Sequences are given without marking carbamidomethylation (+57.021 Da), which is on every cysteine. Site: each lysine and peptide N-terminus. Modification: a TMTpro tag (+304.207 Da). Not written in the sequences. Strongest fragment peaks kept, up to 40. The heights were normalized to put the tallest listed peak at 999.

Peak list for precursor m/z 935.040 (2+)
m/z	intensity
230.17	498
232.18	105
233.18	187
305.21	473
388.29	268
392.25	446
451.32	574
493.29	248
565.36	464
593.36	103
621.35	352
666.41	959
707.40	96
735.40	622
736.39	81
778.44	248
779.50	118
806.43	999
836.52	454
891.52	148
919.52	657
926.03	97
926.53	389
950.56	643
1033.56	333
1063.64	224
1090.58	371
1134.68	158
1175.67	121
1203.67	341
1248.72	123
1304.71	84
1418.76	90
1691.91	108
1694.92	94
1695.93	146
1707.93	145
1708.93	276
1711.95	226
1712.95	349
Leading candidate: STQNAINGITNK (leaning); alternatively STQNAINGLTNK (doubtful)
I/L variants: identical fragment masses.
Fragment matches (top candidate): 305.21 = intact tag, 392.25 = b1, 451.32 = y1, 493.29 = b2, 565.36 = y2, 593.36 = a3, 621.35 = b3, 666.41 = y3, 707.40 = a4, 735.40 = b4, 778.44 = a5, 779.50 = y4, 806.43 = b5, 836.52 = y5, 891.52 = a6, 919.52 = b6, 926.03 = precursor-H2O^2+, 926.53 = precursor-NH3^2+, 950.56 = y6, 1033.56 = b7, 1063.64 = y7, 1090.58 = b8, 1134.68 = y8, 1175.67 = a9, 1203.67 = b9, 1248.72 = y9, 1304.71 = b10, 1418.76 = b11

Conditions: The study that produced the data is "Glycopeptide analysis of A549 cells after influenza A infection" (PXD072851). Cells lysed in strong lysis buffer, trypsin digestion, TMT labelling, glycopeptide enrichment with phenylboronic acid beads (glyco proteome), off-line pre-fractionation, nano-LC-MS/MS on Orbitrap (Q Exactive Plus / Exploris 480). Experimental condition: organism: Homo sapiens; influenza A virus; strain: A549; material: cells; fraction: F13. Protease: trypsin. Acquired with HCD fragmentation.